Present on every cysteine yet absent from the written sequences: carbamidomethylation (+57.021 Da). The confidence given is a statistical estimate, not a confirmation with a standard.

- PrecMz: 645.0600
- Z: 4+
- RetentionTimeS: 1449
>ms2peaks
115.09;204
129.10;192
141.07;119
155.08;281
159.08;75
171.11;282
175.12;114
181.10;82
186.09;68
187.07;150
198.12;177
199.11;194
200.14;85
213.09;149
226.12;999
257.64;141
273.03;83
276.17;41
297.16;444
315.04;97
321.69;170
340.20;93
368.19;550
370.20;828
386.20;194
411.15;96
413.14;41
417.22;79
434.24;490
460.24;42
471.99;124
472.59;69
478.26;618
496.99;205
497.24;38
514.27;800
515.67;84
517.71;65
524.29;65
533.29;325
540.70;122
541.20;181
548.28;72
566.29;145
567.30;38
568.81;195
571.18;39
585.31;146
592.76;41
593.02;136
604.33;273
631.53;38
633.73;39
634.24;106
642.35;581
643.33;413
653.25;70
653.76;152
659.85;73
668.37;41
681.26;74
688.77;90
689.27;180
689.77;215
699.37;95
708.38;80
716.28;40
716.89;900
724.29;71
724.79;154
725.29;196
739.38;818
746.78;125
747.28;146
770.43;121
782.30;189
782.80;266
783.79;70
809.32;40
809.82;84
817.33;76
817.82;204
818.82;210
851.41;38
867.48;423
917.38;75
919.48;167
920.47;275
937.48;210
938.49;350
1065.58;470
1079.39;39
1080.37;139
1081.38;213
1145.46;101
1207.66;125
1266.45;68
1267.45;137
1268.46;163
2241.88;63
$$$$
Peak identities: 321.69: y5++; 770.43: y7+ +GA; 867.48: y8+ +P; 434.24: y8++; 1065.58: y10+ +PT; 533.29: y10++; 568.81: y11++ +A; 1207.66: y12+ +A; 604.33: y12++; 716.89: y14++ +PQ; 478.26: y14+++; 200.14: b2+ +AK; 386.20: b4+ +AD; 129.10: y1-H2O+; 524.29: y10-H2O++; 659.85: y13-NH3++; 708.38: y14-NH3++; 368.19: b4-H2O+; 226.12: internal-PGA; 297.16: internal-PQA; 566.29: internal-PQAAPT
Best match: AKADPDCSNGQPQAAPTPGAPQNRK via the M+1 peak (85%)
Mods: only the fixed ones
Chemical formula: C105H170N36O38S
Theoretical neutral mass: 2575.2197 Da
Matched intensity: 36%
Backbone bonds with an ion: 9 of 24
Neutral mass: 2576.211 Da (M+1 peak)
Residues whose order the peaks leave open: A1-K2, A3-D4, P5-Q11, P12-Q13, P16-T17, G19-A20, P21-K25

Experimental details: Origin (species): Homo sapiens. The digest was prepared with trypsin. Fragmentation used: HCD.